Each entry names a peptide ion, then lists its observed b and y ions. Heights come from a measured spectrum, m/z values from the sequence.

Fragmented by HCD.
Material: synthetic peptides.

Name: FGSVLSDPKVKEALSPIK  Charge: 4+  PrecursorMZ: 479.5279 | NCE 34
147.113=62 (y1); 205.097=25 (b2); 260.197=22 (y2); 292.129=10 (b3);
357.250=31 (y3); 391.198=5 (b4); 403.924=42 (y11+++); 443.274=2 (y8++);
444.282=19 (y4); 471.277=3 (y13+++); 492.808=4 (y9++); 508.971=8 (y14+++);
520.287=3 (b15+++); 556.856=11 (y10++); 557.366=13 (y5); 579.830=4 (b11++);
605.382=100 (y11++); 628.403=9 (y6); 662.895=12 (y12++); 706.411=41 (y13++);
757.445=12 (y7); 762.953=53 (y14++); 812.488=10 (y15++); 885.540=10 (y8);
984.609=9 (y9); 1209.757=2 (y11)

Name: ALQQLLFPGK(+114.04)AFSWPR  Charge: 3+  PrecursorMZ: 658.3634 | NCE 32
175.119=3 (y1); 185.128=11 (b2); 272.172=11 (y2); 313.187=7 (b3);
441.246=6 (b4); 458.251=6 (y3); 503.267=4 (y7++); 531.778=3 (y8++);
545.283=19 (y4); 554.330=6 (b5); 580.304=100 (y9++); 653.838=31 (y10++);
667.414=4 (b6); 692.352=23 (y5); 710.380=2 (y11++); 763.389=31 (y6);
766.922=2 (y12++); 814.482=2 (b7); 1005.526=4 (y7); 1062.548=11 (y8);
1159.601=47 (y9); 1306.669=10 (y10); 1419.753=4 (y11); 1532.837=1 (y12)

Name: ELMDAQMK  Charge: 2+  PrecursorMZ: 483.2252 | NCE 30
147.113=12 (y1); 243.134=13 (b2); 278.153=25 (y2); 362.162=11 (y6++);
406.212=8 (y3); 477.249=42 (y4); 592.276=100 (y5); 723.316=85 (y6);
836.400=6 (y7)

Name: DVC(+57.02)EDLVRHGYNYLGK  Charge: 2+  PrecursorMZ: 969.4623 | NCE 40
147.113=49 (y1); 204.134=100 (y2); 215.103=37 (b2); 317.218=42 (y3);
375.133=34 (b3); 480.282=13 (y4); 504.176=11 (b4); 562.761=8 (b9++);
591.272=39 (b10++); 619.203=30 (b5); 672.804=18 (b11++); 729.825=47 (b12++);
732.287=14 (b6); 811.357=8 (b13++); 814.409=7 (y7); 862.415=8 (y14++);
951.468=12 (y8); 987.456=43 (b8); 1107.569=17 (y9); 1124.515=11 (b9);
1206.638=10 (y10)

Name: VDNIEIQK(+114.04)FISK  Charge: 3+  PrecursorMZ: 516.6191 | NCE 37
147.113=27 (y1); 215.103=44 (b2); 234.145=100 (y2); 329.146=43 (b3);
347.229=34 (y3); 432.751=2 (y6++); 442.230=12 (b4); 489.293=5 (y7++);
494.297=67 (y4); 571.272=12 (b5); 610.356=4 (y9++); 684.356=4 (b6);
701.372=5 (b11++); 736.435=62 (y5); 864.494=46 (y6); 977.578=44 (y7);
1106.620=50 (y8); 1219.704=5 (y9)

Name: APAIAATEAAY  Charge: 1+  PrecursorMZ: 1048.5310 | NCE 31
169.097=45 (b2); 182.081=5 (y1); 240.134=60 (b3); 253.118=4 (y2);
324.155=5 (y3); 353.218=100 (b4); 424.255=97 (b5); 495.293=54 (b6);
596.340=17 (b7); 725.383=46 (b8); 796.420=38 (b9); 867.457=11 (b10)

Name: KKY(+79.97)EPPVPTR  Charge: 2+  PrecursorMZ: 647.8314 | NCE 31
175.119=14 (y1); 257.197=11 (b2); 373.219=34 (y3); 500.227=7 (b3);
569.341=12 (y5); 583.784=53 (y9++); 629.269=45 (b4); 666.393=100 (y6);
726.322=4 (b5); 795.436=12 (y7); 922.443=21 (b7); 1038.466=49 (y8);
1166.561=9 (y9)

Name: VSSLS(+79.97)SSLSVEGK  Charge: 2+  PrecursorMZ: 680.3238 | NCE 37
147.113=100 (y1); 187.108=58 (b2); 204.134=89 (y2); 274.140=18 (b3);
333.177=78 (y3); 432.245=47 (y4); 519.277=94 (y5); 632.361=25 (y6);
719.393=32 (y7); 973.424=10 (y9)

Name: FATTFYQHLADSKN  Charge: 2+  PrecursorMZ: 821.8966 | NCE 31
133.061=56 (y1); 219.113=100 (b2); 261.156=38 (y2); 320.160=28 (b3);
348.188=75 (y3); 421.208=9 (b4); 463.215=31 (y4); 534.252=44 (y5);
611.796=19 (y10++); 647.336=44 (y6); 662.320=22 (y11++); 712.844=19 (y12++);
748.362=16 (y13++); 784.395=62 (y7); 912.453=19 (y8); 996.457=19 (b8);
1075.517=47 (y9); 1109.542=22 (b9); 1180.579=19 (b10); 1222.585=34 (y10);
1295.605=16 (b11); 1323.633=22 (y11); 1424.680=12 (y12)

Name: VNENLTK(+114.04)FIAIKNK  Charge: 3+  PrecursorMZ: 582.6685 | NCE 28
147.113=7 (y1); 214.119=41 (b2); 261.156=24 (y2); 287.190=2 (y5++);
343.161=11 (b3); 343.732=5 (y6++); 389.251=28 (y3); 417.266=5 (y7++);
457.204=3 (b4); 502.335=18 (y4); 530.775=2 (b8++); 538.335=11 (y8++);
570.288=7 (b5); 573.372=58 (y5); 588.859=26 (y9++); 645.401=20 (y10++);
671.336=3 (b6); 686.456=20 (y6); 702.422=40 (y11++); 766.943=82 (y12++);
823.965=100 (y13++); 833.524=23 (y7); 913.474=3 (b7); 1060.542=5 (b8);
1075.662=6 (y8); 1176.710=7 (y9)

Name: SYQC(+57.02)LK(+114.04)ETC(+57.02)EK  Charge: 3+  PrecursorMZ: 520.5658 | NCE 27
147.113=10 (y1); 251.103=36 (b2); 276.155=7 (y2); 379.161=12 (b3);
436.186=19 (y3); 447.711=4 (b6++); 454.711=57 (y6++); 511.253=21 (y7++);
537.234=50 (y4); 539.192=13 (b4); 562.756=6 (b8++); 591.268=45 (y8++);
652.276=9 (b5); 655.297=61 (y9++); 666.276=100 (y5); 736.829=18 (y10++);
908.414=28 (y6); 1021.498=14 (y7); 1181.529=7 (y8)

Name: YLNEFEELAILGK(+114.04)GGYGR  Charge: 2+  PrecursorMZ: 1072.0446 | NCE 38
175.119=27 (y1); 232.140=9 (y2); 277.155=29 (b2); 391.198=17 (b3);
395.204=4 (y3); 509.247=35 (y5); 520.240=16 (b4); 667.309=5 (b5);
751.385=13 (y6); 808.406=95 (y7); 921.490=94 (y8); 925.394=5 (b7);
1034.574=65 (y9); 1105.611=100 (y10); 1218.695=51 (y11); 1347.738=39 (y12);
1476.781=44 (y13); 1623.849=25 (y14); 1752.891=5 (y15); 1866.934=5 (y16)

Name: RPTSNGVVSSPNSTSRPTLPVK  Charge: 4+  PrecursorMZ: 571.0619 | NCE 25
147.113=2 (y1); 307.156=13 (b6++); 343.234=5 (y3); 356.690=16 (b7++);
406.225=9 (b8++); 432.914=13 (y12+++); 449.741=4 (b9++); 461.925=5 (y13+++);
523.958=5 (y15+++); 543.319=1 (y10++); 556.284=2 (b5); 600.341=2 (y11++);
613.305=60 (b6); 648.867=56 (y12++); 692.383=28 (y13++); 712.374=57 (b7);
735.899=100 (y14++); 785.433=84 (y15++); 811.442=6 (b8); 834.968=1 (y16++);
985.506=2 (b10)